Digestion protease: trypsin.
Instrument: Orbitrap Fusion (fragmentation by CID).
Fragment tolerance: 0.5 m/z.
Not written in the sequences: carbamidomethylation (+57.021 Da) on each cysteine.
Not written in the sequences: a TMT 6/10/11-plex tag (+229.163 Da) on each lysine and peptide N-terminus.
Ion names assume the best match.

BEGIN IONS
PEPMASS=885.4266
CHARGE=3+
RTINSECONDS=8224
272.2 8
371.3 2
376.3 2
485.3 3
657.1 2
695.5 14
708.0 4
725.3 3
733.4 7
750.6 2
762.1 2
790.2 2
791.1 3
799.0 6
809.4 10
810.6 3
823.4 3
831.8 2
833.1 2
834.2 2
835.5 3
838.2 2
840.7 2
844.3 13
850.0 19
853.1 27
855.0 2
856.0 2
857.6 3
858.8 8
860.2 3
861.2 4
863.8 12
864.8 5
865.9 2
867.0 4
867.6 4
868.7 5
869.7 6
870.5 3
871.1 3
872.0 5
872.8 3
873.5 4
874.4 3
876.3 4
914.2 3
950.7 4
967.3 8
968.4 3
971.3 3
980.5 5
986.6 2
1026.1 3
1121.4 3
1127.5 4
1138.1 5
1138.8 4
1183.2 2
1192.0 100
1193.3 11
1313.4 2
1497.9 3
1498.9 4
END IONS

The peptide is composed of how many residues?
Number of residues: 21.

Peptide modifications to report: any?
Yes. Mods: oxidation on M5.

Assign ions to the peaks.
1192.0 b19^2; 695.5 y6; 844.3 b12^2; 809.4 y7; 272.2 y2; 733.4 b4-17; 980.5 b15^2; 708.0 b10^2; 1127.5 b7; 485.3 y4; 371.3 y3

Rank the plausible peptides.
VFCNM(+15.99)ETGETCISANPLNVPR
Chance of being right: 99%
Also possible: none found

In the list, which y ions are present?
y2, y3, y4, y6 and y7.

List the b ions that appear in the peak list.
b7, b10, b12, b15 and b19.

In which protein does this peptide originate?
Collagen alpha-1(III) chain (COL3A1, P02461), residues 1292 to 1312.

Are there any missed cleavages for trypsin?
It has none.